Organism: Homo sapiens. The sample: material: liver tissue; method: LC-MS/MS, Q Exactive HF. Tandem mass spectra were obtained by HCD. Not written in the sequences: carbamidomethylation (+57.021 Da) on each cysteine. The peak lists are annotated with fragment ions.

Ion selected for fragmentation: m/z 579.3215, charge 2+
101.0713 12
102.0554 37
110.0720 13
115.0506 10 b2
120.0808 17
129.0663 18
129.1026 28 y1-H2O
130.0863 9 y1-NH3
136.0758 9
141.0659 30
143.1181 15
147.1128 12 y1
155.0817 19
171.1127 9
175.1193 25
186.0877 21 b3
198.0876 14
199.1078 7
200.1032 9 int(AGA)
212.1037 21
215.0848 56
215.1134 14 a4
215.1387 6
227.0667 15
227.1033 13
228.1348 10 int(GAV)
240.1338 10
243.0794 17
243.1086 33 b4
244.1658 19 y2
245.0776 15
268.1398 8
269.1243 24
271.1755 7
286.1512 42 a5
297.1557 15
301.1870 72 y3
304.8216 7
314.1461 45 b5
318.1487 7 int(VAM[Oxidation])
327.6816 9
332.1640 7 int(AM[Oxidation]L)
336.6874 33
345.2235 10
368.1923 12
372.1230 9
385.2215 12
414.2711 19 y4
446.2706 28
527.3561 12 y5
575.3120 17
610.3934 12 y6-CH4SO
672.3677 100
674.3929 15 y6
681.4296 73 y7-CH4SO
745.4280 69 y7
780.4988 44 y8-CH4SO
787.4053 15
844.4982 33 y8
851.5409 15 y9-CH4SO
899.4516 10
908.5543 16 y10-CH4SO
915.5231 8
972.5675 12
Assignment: GGAGAVAM[Oxidation]LIGPK
Posterior probability: 99%
Runners-up: nothing close
Mods: oxidation on M8 | Molecular formula: C50H88N14O15S | Monoisotopic mass: 1156.6274 Da | Error: +0.9 ppm | Matched intensity: 47% | Bond coverage: 11 of 12 | Organism: Homo sapiens | Precursor neutral mass: 1156.628 Da | Order not fixed by the main ion series: none